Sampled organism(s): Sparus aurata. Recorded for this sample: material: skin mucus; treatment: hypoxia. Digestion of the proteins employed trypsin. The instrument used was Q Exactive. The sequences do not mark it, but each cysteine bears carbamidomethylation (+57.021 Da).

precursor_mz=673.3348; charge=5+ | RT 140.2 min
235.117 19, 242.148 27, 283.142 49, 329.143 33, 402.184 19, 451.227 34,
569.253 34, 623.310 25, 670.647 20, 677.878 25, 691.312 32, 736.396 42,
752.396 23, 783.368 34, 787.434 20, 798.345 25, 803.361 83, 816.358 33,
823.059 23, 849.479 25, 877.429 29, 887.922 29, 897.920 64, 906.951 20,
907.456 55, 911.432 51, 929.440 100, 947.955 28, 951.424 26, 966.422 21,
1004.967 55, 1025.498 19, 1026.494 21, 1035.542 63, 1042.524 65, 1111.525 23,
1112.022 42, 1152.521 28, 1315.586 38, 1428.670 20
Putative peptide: YQGHVGSSLIVGGVDVTGAHLYSVYPHGSYDK - 0.90
PTMs: none; Elemental formula: C152H224N40O47; Theoretical neutral mass: 3361.6368 Da; Precursor error: +0.3 ppm; Bonds covered: 13 of 31; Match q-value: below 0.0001; Source protein: Proteasome subunit beta (PSMB10, A0A671VLI8); Protein positions: 138-169; Protein's organism: Sparus aurata; Neutral mass: 3361.638 Da; Order not shown by the fragments: Y1-S8, G12-V14, D15-V16, T17-A19, S23-V24, P26-H27, G28-K32
Matched peaks:
y5+	569.253
y7+	803.361
y7++	402.184
y8+	966.422
y10+	1152.521
y11+	1315.586
y12+	1428.670
y13++	783.368
y16++	897.920
y18++	1004.967
y21++	1111.525
b8+	816.358
b9+	929.440
b10+	1042.524
b8-H2O+	798.345
b9-H2O+	911.432
b10-NH3+	1025.498
internal-PH	235.117
internal-GGVD	329.143
b10-NH3+ 13C	1026.494
y21++ 13C	1112.022